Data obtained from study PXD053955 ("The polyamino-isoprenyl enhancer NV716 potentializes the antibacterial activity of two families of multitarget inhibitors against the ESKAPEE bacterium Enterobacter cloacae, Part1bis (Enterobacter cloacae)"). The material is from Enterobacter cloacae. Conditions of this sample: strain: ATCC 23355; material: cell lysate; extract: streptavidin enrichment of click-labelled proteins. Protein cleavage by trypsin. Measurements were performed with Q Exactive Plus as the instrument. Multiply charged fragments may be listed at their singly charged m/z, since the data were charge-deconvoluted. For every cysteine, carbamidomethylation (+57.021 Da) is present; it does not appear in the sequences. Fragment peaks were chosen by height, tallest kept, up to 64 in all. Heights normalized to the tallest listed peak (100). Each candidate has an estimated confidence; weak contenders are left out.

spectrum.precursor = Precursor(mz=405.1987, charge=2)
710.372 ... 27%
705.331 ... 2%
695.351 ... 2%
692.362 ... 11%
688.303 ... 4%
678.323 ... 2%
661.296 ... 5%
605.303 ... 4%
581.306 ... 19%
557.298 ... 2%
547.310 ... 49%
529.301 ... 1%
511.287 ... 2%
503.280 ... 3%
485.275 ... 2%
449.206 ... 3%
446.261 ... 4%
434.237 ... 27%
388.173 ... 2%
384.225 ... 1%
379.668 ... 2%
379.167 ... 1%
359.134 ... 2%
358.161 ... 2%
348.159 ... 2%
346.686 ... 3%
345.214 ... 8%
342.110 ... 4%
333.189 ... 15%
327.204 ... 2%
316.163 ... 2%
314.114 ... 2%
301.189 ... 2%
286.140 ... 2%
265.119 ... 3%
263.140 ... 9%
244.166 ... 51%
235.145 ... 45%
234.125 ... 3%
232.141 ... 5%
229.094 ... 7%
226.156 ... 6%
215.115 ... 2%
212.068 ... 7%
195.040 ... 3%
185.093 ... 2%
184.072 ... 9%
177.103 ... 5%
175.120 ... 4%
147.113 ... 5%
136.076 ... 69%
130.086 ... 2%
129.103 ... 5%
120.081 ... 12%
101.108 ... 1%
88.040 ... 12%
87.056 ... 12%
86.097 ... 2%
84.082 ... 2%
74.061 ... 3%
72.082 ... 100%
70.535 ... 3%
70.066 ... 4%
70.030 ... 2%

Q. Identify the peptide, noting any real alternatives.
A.
1. NNFTTGR [secure]

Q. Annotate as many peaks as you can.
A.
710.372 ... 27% ?
705.331 ... 2% ?
695.351 ... 2% y6
692.362 ... 11% ?
688.303 ... 4% ?
678.323 ... 2% y6-NH3
661.296 ... 5% ?
605.303 ... 4% ?
581.306 ... 19% y5
557.298 ... 2% ?
547.310 ... 49% ?
529.301 ... 1% ?
511.287 ... 2% ?
503.280 ... 3% ?
485.275 ... 2% ?
449.206 ... 3% ?
446.261 ... 4% ?
434.237 ... 27% y4
388.173 ... 2% ?
384.225 ... 1% ?
379.668 ... 2% ?
379.167 ... 1% ?
359.134 ... 2% b3-NH3
358.161 ... 2% ?
348.159 ... 2% ?
346.686 ... 3% ?
345.214 ... 8% ?
342.110 ... 4% ?
333.189 ... 15% y3
327.204 ... 2% ?
316.163 ... 2% y3-NH3
314.114 ... 2% ?
301.189 ... 2% ?
286.140 ... 2% ?
265.119 ... 3% ?
263.140 ... 9% ?
244.166 ... 51% ?
235.145 ... 45% ?
234.125 ... 3% ?
232.141 ... 5% y2
229.094 ... 7% b2
226.156 ... 6% ?
215.115 ... 2% y2-NH3
212.068 ... 7% b2-NH3
195.040 ... 3% ?
185.093 ... 2% ?
184.072 ... 9% ?
177.103 ... 5% ?
175.120 ... 4% y1
147.113 ... 5% ?
136.076 ... 69% ?
130.086 ... 2% ?
129.103 ... 5% ?
120.081 ... 12% Imm-F
101.108 ... 1% ?
88.040 ... 12% ?
87.056 ... 12% a1
86.097 ... 2% ?
84.082 ... 2% ?
74.061 ... 3% Imm-T
72.082 ... 100% ?
70.535 ... 3% ?
70.066 ... 4% ?
70.030 ... 2% ?

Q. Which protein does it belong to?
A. CTP synthase (pyrG, A0A155Z004), residues 88 to 94; number of other genes with the same peptide: 1.